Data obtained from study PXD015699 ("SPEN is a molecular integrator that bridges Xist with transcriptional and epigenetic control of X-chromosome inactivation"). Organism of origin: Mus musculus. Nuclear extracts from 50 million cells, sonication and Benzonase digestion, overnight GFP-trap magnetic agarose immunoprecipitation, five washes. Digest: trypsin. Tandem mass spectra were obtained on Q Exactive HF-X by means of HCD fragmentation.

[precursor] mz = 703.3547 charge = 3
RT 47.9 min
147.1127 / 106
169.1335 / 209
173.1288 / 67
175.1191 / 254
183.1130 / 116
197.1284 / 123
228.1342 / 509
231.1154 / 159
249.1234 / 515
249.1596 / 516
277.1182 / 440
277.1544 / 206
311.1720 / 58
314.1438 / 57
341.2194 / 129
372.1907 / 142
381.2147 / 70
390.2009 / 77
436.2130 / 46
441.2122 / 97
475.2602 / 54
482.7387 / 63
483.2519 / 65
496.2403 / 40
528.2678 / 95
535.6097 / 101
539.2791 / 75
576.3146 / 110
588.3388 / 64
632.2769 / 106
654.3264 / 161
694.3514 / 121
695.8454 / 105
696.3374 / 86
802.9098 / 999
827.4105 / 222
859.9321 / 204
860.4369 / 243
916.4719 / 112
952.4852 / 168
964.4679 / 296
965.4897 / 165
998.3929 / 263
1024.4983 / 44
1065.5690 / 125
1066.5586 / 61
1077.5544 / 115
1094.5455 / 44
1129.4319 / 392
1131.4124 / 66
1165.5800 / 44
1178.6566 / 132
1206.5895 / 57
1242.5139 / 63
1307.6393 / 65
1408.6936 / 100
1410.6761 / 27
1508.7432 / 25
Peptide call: EFLNPVTTEIHNHTTAQR
Estimated confidence: 99%
Alternative assignments: -
PTMs: none
Formula: C91H142N28O30
Mass error: -1.1 ppm
Intensity explained: 60%
Backbone bonds with an ion: 12 of 17
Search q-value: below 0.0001
Measured neutral mass: 2107.042 Da
Fragment matches:
147.1127 / 106 = none
169.1335 / 209 = int(PV-CO)
173.1288 / 67 = none
175.1191 / 254 = y1
183.1130 / 116 = none
197.1284 / 123 = int(PV)
228.1342 / 509 = int(LN)
231.1154 / 159 = none
249.1234 / 515 = a2
249.1596 / 516 = none
277.1182 / 440 = b2
277.1544 / 206 = none
311.1720 / 58 = int(NPV)
314.1438 / 57 = none
341.2194 / 129 = none
372.1907 / 142 = b3-H2O
381.2147 / 70 = none
390.2009 / 77 = b3
436.2130 / 46 = none
441.2122 / 97 = none
475.2602 / 54 = y4
482.7387 / 63 = y8++
483.2519 / 65 = none
496.2403 / 40 = none
528.2678 / 95 = int(PVTTE)
535.6097 / 101 = none
539.2791 / 75 = y9++
576.3146 / 110 = y5
588.3388 / 64 = none
632.2769 / 106 = none
654.3264 / 161 = y11++
694.3514 / 121 = none
695.8454 / 105 = y12-H2O++
696.3374 / 86 = y6-NH3
802.9098 / 999 = y14++
827.4105 / 222 = y7
859.9321 / 204 = y15++
860.4369 / 243 = y15++ iso1
916.4719 / 112 = y16++
952.4852 / 168 = none
964.4679 / 296 = y8
965.4897 / 165 = none
998.3929 / 263 = none
1024.4983 / 44 = none
1065.5690 / 125 = none
1066.5586 / 61 = none
1077.5544 / 115 = y9
1094.5455 / 44 = none
1129.4319 / 392 = none
1131.4124 / 66 = none
1165.5800 / 44 = none
1178.6566 / 132 = none
1206.5895 / 57 = y10
1242.5139 / 63 = none
1307.6393 / 65 = y11
1408.6936 / 100 = y12
1410.6761 / 27 = none
1508.7432 / 25 = none